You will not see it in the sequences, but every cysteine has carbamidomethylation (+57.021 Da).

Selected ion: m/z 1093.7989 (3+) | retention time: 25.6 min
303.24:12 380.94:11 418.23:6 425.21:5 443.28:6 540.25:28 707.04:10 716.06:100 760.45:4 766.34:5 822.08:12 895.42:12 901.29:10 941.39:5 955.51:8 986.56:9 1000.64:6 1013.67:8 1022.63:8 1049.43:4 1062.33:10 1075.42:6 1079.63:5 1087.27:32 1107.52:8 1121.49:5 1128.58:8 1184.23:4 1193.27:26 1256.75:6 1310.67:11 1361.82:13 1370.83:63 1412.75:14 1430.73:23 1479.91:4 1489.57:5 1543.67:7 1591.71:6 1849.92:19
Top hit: PPTEDPEEPDESGVGTPDPTGNGEDARDDGAR
Match confidence: fairly high
Lower-ranked matches: n/a
Molecular formula: C131H199N39O60; Calculated monoisotopic mass: 3278.3719 Da; Precursor neutral mass: 3278.375 Da; Specificity: one end was not made by the enzyme; Stretches of unproven order: P2-E4, P6-E7, P9-D10, S12-V14, G15-T16, P17-D18, P19-D25, A26-D28, G30-R32
Peak annotations:
y3: 303.24
y4: 418.23
y7: 760.45
y7²⁺: 380.94
y14: 1430.73
y14²⁺: 716.06
y16²⁺: 822.08
y18²⁺: 901.29
y21²⁺: 1022.63
y22²⁺: 1087.27
y24²⁺: 1193.27
y27²⁺: 1370.83
y31²⁺: 1591.71
b4: 425.21
b5: 540.25
b7: 766.34
b8: 895.42
b10: 1107.52
b18: 1849.92
b29²⁺: 1489.57
y9-H2O: 986.56
y14-H2O: 1412.75
y14-H2O²⁺: 707.04
y19-H2O²⁺: 941.39
y21-H2O²⁺: 1013.67
y24-H2O²⁺: 1184.23
y27-H2O²⁺: 1361.82

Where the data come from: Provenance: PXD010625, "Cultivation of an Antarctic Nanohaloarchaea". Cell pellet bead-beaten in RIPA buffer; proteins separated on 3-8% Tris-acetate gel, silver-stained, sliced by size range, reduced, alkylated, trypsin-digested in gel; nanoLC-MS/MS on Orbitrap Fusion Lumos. Sample details: run type: fraction series; organism: Candidatus Nanohaloarchaeum antarcticus with Halorubrum lacusprofundi (enrichment co-culture); material: cells (whole cell protein extract); extract: SDS-PAGE gel slice, in-gel trypsin digest; fraction: gel slice 95-175 kDa. Digestion of the proteins employed trypsin. Instrument | Orbitrap Fusion Lumos. The fragment scans are low resolution (about ±0.5 m/z).